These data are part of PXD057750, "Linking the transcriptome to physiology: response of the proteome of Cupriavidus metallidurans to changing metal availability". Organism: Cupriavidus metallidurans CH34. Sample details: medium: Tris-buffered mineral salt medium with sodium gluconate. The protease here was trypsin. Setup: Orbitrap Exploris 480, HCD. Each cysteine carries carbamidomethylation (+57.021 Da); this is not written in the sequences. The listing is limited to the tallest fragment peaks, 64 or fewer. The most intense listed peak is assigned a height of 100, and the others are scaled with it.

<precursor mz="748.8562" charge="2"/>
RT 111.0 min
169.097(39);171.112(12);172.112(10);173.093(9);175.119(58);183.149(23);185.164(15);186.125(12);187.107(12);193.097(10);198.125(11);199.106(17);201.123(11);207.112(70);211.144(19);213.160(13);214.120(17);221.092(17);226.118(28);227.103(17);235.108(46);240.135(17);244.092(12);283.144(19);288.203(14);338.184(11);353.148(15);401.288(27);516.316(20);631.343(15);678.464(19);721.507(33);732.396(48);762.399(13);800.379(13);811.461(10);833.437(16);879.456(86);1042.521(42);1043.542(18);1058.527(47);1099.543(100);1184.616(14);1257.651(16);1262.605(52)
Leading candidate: YAYGYFTDDLLR
Certainty: high
Calculated monoisotopic mass: 1495.6983 Da
Precursor error: -0.3 ppm
Explained intensity: 53%
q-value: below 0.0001
From protein: Peptidase (tldD, Q1LPP9)
Observed mass: 1495.698 Da
Stretches of unproven order: Y1-A2
Identified fragments: 175.119 is y1 | 193.097 is int(YG-CO) | 207.112 is a2 | 221.092 is int(YG) | 235.108 is b2 | 288.203 is y2 | 401.288 is y3 | 516.316 is y4 | 631.343 is y5 | 732.396 is y6 | 879.456 is y7 | 1042.521 is y8 | 1099.543 is y9 | 1262.605 is y10